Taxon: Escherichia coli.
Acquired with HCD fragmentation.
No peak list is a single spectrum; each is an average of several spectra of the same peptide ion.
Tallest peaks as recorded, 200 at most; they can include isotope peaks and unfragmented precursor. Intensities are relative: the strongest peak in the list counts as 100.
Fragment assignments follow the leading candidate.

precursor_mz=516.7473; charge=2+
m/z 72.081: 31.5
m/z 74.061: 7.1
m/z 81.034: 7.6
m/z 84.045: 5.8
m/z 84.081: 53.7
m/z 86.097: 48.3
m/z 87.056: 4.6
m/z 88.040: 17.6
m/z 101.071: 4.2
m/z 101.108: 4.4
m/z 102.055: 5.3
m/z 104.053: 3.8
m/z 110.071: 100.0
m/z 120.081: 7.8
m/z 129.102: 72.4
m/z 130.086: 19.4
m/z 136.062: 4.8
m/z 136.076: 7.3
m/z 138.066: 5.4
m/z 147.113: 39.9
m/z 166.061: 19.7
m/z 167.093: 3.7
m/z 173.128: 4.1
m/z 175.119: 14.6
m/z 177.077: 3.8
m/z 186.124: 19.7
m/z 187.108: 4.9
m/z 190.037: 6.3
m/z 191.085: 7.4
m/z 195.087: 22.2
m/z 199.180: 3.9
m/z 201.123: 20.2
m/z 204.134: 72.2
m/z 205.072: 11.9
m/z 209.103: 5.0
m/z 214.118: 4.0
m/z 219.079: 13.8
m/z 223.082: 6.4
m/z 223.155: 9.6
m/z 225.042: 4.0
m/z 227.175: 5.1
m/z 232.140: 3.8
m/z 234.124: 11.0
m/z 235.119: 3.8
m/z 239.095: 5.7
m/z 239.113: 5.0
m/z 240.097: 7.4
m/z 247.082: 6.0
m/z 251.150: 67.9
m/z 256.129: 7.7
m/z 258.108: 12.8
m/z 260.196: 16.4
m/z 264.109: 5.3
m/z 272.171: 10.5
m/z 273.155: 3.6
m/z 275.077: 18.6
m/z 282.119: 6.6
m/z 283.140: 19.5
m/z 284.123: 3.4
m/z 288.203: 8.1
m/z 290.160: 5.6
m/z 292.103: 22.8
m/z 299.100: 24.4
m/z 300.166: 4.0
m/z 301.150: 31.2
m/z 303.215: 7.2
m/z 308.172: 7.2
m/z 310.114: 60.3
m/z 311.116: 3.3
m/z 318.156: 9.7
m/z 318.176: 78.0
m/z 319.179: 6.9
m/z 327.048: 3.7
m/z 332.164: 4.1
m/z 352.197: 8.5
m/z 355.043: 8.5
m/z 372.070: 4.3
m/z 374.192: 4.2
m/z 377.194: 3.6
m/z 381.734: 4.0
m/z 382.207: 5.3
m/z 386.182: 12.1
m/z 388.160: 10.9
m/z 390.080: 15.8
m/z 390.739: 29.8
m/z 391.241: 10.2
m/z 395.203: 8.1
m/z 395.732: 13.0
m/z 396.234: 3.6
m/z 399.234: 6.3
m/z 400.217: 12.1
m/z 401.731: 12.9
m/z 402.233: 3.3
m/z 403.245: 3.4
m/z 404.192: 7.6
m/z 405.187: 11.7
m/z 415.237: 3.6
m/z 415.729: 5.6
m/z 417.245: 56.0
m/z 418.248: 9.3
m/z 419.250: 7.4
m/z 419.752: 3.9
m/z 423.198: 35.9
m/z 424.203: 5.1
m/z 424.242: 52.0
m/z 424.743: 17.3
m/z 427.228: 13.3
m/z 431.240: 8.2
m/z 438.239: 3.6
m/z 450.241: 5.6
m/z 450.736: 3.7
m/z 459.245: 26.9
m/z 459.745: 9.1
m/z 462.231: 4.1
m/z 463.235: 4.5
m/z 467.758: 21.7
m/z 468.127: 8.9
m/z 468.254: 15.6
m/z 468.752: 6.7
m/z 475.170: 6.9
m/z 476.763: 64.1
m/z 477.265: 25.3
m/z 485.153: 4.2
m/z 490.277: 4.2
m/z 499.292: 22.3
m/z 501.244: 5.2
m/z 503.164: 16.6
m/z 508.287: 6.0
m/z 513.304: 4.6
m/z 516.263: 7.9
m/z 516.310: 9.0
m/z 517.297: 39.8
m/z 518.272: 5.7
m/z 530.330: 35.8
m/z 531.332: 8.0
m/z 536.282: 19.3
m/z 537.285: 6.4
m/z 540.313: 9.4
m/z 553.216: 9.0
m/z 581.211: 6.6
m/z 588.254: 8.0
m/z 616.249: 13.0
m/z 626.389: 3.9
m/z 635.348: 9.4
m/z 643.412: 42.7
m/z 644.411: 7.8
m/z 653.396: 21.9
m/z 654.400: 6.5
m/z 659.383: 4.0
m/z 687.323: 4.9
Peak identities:
imm(V) 72.081
imm(K-17) 84.081
imm(L/I) 86.097
imm(N) 87.056
imm(K) 101.108
imm(H) 110.071
y1-18 129.102
y1-17 130.086
y1 147.113
y2-18 186.124
y2-17 187.108
y2 204.134
y3-18 300.166
y3-17 301.150
int GHL 308.172
y3 318.176
y3 13C 319.179
b3-18 372.070
b3 390.080
y7^2 390.739
y7^2 13C 391.241
y4-18 399.234
y4-17 400.217
y4 417.245
y4 13C 418.248
parent-98^2 467.758
parent-98^2 13C 468.254
parent-98^2 13C2 468.752
a4 475.170
b4-18 485.153
b4 503.164
y5-17 513.304
y5 530.330
y5 13C 531.332
a5 588.254
b5 616.249
y6-17 626.389
y6 643.412
y6 13C 644.411
Plausible peptides:
#1 D(ph)GHLIVNGK	very strong, 99%
Mods: phosphorylation on D1
Formula: C41H70N13O16P
Intensity explained: 43%
Bonds covered: 7 of 8
Protein match: Glyceraldehyde-3-phosphate dehydrogenase A (gapA, P0A9B2)
Location: 62-70
Taxon: Escherichia coli
Residues the ladder does not order: D1-G2